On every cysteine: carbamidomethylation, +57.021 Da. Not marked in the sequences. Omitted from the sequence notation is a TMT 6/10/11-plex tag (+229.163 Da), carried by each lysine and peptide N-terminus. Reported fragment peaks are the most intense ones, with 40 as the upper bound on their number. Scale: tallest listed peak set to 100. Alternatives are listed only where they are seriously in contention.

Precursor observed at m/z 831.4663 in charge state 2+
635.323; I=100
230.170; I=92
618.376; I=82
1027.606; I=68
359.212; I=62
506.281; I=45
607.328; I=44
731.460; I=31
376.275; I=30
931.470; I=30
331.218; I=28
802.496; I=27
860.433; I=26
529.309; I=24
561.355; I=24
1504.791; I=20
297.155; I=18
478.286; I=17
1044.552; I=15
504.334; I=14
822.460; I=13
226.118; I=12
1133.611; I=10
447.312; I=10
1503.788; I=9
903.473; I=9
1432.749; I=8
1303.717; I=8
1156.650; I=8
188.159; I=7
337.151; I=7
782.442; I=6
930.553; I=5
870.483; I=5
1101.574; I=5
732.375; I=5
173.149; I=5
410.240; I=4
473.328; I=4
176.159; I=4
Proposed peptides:
1. EFEPQAIGGGAK (confidence 99%)
Modified residues: only the fixed ones
Calculated mass: 1660.9190 Da
Share of listed intensity explained: 88%
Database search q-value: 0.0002
Observed mass: 1660.918 Da
Ions assigned: b3+ (635.323) | whole tag (230.170) | y5+ (618.376) | y9+ (1027.606) | b1+ (359.212) | b2+ (506.281) | a3+ (607.328) | y6+ (731.460) | y1+ (376.275) | b6+ (931.470) | a1+ (331.218) | y7+ (802.496) | b5+ (860.433) | y4+ (561.355) | internal PQA (297.155) | a2+ (478.286) | b7+ (1044.552) | y3+ (504.334) | parent-H2O++ (822.460) | internal PQ (226.118) | y2+ (447.312) | a6+ (903.473) | y11+ (1303.717) | y10+ (1156.650) | y8+ (930.553) | b8+ (1101.574) | b4+ (732.375) | internal PQAI (410.240)

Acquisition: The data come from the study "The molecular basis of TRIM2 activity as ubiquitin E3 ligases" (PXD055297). Species in the dataset: Homo sapiens and Mus musculus. The sample: method: TMT isobaric labelling, high pH reversed-phase fractionation, nanoLC-MS/MS DDA; fraction: fraction 10. The digest was prepared with trypsin. Frag. method: HCD.